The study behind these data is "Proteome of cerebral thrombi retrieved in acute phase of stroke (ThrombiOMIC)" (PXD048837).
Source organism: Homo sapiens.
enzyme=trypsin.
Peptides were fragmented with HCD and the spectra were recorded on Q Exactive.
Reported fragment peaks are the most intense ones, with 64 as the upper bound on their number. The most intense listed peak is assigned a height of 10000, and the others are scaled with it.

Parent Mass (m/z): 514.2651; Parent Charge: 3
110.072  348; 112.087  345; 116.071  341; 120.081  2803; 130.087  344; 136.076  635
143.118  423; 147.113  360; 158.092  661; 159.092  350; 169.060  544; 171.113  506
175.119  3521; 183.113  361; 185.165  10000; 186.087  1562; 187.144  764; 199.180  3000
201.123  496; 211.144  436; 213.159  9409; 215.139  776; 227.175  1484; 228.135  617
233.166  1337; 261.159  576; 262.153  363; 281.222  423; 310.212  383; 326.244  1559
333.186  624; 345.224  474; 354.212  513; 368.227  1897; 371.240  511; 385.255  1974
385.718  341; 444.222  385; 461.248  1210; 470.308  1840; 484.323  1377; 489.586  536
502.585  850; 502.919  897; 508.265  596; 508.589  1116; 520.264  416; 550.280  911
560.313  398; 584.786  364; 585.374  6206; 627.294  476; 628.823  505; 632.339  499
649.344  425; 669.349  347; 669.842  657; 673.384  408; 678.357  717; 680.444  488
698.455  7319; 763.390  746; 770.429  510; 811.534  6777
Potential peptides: no peptide assigned